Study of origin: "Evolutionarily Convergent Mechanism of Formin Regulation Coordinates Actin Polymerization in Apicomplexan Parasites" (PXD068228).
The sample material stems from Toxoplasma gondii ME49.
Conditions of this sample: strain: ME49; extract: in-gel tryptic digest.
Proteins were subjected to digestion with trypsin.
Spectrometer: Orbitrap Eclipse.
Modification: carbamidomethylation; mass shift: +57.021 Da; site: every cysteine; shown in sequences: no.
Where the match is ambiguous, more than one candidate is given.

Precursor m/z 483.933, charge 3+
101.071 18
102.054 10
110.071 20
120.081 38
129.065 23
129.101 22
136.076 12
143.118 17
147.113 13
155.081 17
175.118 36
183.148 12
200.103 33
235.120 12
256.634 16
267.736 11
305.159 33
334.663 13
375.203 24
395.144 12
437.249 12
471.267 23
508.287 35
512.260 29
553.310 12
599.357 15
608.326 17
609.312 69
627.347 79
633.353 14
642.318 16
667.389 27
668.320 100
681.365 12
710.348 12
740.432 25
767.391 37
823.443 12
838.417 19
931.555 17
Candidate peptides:
1) IRDLEITPHEAR	0.99
Mods: none | Calculated monoisotopic mass: 1448.7736 Da | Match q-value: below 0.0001 | Stretches of unproven order: I1-E5, E10-A11
Peak labels:
101.071 18 ?
102.054 10 imm E
110.071 20 imm H
120.081 38 ?
129.065 23 ?
129.101 22 ?
136.076 12 ?
143.118 17 ?
147.113 13 ?
155.081 17 ?
175.118 36 y1
183.148 12 ?
200.103 33 ?
235.120 12 ?
256.634 16 y4²⁺
267.736 11 ?
305.159 33 y5²⁺
334.663 13 ?
375.203 24 y3
395.144 12 ?
437.249 12 ?
471.267 23 ?
508.287 35 ?
512.260 29 y4
553.310 12 ?
599.357 15 ?
608.326 17 ?
609.312 69 y5
627.347 79 b5
633.353 14 ?
642.318 16 ?
667.389 27 ?
668.320 100 ?
681.365 12 ?
710.348 12 ?
740.432 25 b6
767.391 37 ?
823.443 12 y7
838.417 19 ?
931.555 17 ?